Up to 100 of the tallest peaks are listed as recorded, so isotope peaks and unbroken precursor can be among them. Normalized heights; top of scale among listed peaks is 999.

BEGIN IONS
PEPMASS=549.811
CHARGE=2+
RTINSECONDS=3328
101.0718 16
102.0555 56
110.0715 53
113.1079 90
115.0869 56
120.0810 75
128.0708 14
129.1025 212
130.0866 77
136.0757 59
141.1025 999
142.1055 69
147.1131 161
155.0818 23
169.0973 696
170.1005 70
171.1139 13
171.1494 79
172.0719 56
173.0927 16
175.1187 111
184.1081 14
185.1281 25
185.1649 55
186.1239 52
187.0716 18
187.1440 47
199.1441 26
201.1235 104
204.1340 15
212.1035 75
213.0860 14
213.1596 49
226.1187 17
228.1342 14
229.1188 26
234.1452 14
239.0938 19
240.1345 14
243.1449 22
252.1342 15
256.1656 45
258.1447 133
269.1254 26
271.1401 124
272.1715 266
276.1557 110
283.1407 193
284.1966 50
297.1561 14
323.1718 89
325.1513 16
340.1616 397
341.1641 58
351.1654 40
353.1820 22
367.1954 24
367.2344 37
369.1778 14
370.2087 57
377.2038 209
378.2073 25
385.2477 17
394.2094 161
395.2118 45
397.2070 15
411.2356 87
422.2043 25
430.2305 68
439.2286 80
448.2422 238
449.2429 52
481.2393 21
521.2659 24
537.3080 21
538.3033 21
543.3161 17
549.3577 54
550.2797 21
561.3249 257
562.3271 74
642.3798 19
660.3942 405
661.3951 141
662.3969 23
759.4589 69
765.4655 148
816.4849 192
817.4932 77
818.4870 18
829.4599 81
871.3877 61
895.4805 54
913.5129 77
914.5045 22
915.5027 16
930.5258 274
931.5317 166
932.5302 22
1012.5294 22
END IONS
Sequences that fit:
1) [Delta:H(2)C(2)]-AANGVVLATEK | highly likely, 90%
Species: Homo sapiens
Fragment matches: imm. E at 102.0555; y1-H2O at 129.1025; y1-NH3 at 130.0866; a2 at 141.1025; a2 isotope at 142.1055; y1 at 147.1131; internal AT-H2O at 155.0818; b2 at 169.0973; b2 isotope at 170.1005; internal VV-CO at 171.1494; internal NG at 172.0719; internal AT at 173.0927; internal LA at 185.1281; internal VL-CO at 185.1649; internal VV at 199.1441; internal VL at 213.1596; internal GVV at 256.1656; y2-H2O at 258.1447; internal NGV at 271.1401; y2 at 276.1557; b3 at 283.1407; internal VLA at 284.1966; b4 at 340.1616; b4 isotope at 341.1641; internal NGVV at 370.2087; y3 at 377.2038; y3 isotope at 378.2073; internal VLAT at 385.2477; a5 at 411.2356; b5-NH3 at 422.2043; y4-H2O at 430.2305; b5 at 439.2286; y4 at 448.2422; y4 isotope at 449.2429; b6 at 538.3033; y5-H2O at 543.3161; y5 at 561.3249; y5 isotope at 562.3271; y6-H2O at 642.3798; y6 at 660.3942; y6 isotope at 661.3951; y6 2nd isotope at 662.3969; y7 at 759.4589; y8 at 816.4849; y8 isotope at 817.4932; y9 at 930.5258; y9 isotope at 931.5317; y9 2nd isotope at 932.5302

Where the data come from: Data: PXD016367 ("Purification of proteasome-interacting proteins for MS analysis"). The sample comes from Homo sapiens. Proteins were digested with trypsin. Instrument used: Q Exactive. Fragmentation used: HCD.